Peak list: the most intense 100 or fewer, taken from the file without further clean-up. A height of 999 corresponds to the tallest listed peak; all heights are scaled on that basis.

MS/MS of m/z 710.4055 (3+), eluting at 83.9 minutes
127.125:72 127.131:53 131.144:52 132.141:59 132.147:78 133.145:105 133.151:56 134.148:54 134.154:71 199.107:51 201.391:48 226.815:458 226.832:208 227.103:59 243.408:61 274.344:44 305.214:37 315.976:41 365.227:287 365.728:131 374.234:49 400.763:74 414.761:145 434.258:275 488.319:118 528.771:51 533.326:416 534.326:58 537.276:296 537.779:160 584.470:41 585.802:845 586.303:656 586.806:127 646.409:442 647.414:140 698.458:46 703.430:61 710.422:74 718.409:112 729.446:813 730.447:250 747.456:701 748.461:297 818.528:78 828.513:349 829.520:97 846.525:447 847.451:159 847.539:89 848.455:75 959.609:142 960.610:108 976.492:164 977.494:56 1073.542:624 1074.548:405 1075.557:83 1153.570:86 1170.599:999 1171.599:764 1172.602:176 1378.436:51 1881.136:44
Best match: [TMTpro]-EVLTVLPPEETESLIR (confidence 0.99)
PTMs: a TMTpro tag on the N-terminus; Molecular formula: C89[13C]7H162N20[15N]2O31; Precursor error: -0.2 ppm; Bond coverage: 11 of 15; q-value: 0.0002; Protein: Methyltransferase domain-containing protein (Bd2815, Q6MJG2); Residues: 191-206; Organism: Bdellovibrio bacteriovorus
Ion assignments:
127.125 reporter ion
127.131 reporter ion
131.144 reporter ion
132.141 reporter ion
132.147 reporter ion
133.145 reporter ion
133.151 reporter ion
134.148 reporter ion
134.154 reporter ion
199.107 internal-PE-28
227.103 internal-PE
305.214 whole tag
434.258 b(1)
488.319 y(4)
533.326 b(2)
534.326 b(2)+i
537.276 y(9)^2
537.779 y(9)^2+i
585.802 y(10)^2
586.303 y(10)^2+i
586.806 y(10)^2+2i
646.409 b(3)
647.414 b(3)+i
718.409 y(6)
729.446 b(4)-18
730.447 b(4)-18+i
747.456 b(4)
748.461 b(4)+i
818.528 a(5)
828.513 b(5)-18
829.520 b(5)-18+i
846.525 b(5)
847.451 y(7)
848.455 y(7)+i
959.609 b(6)
960.610 b(6)+i
976.492 y(8)
977.494 y(8)+i
1073.542 y(9)
1074.548 y(9)+i
1075.557 y(9)+2i
1153.570 y(10)-17
1170.599 y(10)
1171.599 y(10)+i
1172.602 y(10)+2i

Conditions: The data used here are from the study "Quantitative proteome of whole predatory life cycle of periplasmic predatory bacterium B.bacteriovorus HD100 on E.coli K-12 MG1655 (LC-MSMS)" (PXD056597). In terms of species, the sample is from Bdellovibrio bacteriovorus HD100. Recorded for this sample: strain: HD100 and K-12 MG1655; material: cell pellet; genotype: wild type; medium: Ca/HEPES buffer. The proteins were cleaved with trypsin. The data come from Orbitrap Fusion Lumos.